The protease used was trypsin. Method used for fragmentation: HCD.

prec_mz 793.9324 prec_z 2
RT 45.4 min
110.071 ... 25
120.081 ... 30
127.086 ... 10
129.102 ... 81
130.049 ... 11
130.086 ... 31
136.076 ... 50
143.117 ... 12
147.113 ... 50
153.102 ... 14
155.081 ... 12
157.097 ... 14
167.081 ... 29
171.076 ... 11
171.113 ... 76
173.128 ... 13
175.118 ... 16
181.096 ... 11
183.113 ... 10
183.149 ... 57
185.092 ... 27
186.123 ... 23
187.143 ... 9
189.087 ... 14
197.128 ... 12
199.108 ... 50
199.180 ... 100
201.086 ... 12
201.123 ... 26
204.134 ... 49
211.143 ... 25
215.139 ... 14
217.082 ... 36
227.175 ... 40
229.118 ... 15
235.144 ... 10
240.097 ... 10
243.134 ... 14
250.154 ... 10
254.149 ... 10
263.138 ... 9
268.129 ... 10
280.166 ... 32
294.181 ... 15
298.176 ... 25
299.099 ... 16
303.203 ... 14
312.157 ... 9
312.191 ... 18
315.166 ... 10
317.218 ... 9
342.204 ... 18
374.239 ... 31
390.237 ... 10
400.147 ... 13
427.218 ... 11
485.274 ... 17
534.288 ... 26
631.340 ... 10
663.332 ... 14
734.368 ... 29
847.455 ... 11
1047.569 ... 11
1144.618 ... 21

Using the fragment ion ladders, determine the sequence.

The precursor appears at m/z 793.9324 with charge 2+; its neutral mass is 1585.850 Da.

Beginning at water plus a proton (19.018), read the y ions from the C-terminus:
y1 147.113: +128.095 = K
y 303.203: +156.090 = a gap that could be R, or G + V
y 390.237: +87.034 = S
y 534.288: +144.051 = a gap that could be G + S
y 663.332: +129.044 = E
y 734.368: +71.036 = A
y 847.455: +113.087 = L/I
y 1047.569: +200.114 = a gap that could be L/I + S, or T + V
y 1144.618: +97.049 = P
From the last y ion to the intact peptide (MH+): 442.24 = residues not identified by this step

Starting from a proton (1.007), the b series reads from the N-terminus:
b2 227.175: +226.168 = maybe L/I + L/I
b3 342.204: +115.029 = D

Given the precursor mass, the b ion at 342.204 and the y ion at 1144.618 break bonds that are 101.04 apart: T

What the steps support is {226.168}DTP{200.114}LAE{144.051}S{156.090}K; they leave the rest open. Each L may be isoleucine.

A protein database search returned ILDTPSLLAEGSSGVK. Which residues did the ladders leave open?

Gap 226.168 -> IL (226.168)
Gap 200.114 -> SL (200.116)
Gap 144.051 -> GS (144.053)
Gap 156.090 -> GV (156.090)
The peptide's calculated mass is 1585.856 Da.

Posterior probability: 0.99
Peak labels:
147.113,y1 +K
303.203,y3 +GV
390.237,y4 +S
534.288,y6 +GS
663.332,y7 +E
734.368,y8 +A
847.455,y9 +L
1047.569,y11 +SL
1144.618,y12 +P
227.175,b2 +IL
342.204,b3 +D
129.102,y1-H2O
130.086,y1-NH3
199.180,a2
280.166,int PSL-H2O
298.176,int PSL
427.218,int LDTP